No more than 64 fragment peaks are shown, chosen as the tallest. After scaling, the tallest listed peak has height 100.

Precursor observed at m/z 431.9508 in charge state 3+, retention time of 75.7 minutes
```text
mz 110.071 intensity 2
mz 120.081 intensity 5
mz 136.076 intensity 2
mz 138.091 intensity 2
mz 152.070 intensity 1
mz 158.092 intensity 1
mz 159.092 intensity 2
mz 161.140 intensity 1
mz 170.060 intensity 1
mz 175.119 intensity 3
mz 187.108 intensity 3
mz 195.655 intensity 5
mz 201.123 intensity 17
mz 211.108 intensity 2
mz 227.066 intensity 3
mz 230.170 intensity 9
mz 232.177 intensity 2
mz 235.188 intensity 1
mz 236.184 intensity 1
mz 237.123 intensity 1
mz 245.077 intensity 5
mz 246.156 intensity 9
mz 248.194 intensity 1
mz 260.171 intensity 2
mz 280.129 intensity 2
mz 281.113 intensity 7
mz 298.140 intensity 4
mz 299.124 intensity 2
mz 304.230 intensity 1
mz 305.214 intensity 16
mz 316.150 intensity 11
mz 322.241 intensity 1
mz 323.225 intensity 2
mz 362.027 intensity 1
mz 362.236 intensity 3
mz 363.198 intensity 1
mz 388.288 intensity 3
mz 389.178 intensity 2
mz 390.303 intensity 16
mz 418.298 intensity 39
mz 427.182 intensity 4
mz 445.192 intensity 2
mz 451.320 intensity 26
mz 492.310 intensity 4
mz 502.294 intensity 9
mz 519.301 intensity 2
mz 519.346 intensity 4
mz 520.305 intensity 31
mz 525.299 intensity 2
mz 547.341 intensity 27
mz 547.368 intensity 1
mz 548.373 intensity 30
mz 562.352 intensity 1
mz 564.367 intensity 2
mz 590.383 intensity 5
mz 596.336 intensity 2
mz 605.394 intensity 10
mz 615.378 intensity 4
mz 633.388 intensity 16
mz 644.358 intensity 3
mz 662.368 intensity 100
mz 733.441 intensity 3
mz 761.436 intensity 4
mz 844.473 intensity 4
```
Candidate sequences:
#1 [TMTpro]-LTGIGPK[TMTpro]: probable
Elemental formula: C47[13C]14H106N10[15N]4O15 | Monoisotopic mass: 1292.8313 Da | Error: -0.6 ppm | Explained intensity: 29% | Bonds covered: 5 of 6 | Source protein: Calmodulin-regulated spectrin-associated protein 2 (Camsap2, Q8C1B1) | Position in protein: 1397-1403 | Stretches of unproven order: G3-I4
Peak identities:
ion	m/z
whole tag	305.21
a1	390.30
b1	418.30
y1	451.32
b2	519.35
y2	548.37
y3	605.39

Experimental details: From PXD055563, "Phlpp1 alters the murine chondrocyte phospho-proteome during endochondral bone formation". Source species: Mus musculus. Sample conditions: material: chondrocytes; extract: total protein (unenriched); fraction: 06. The peptides result from digestion with trypsin. Mass spectrometer used: Orbitrap Fusion Lumos.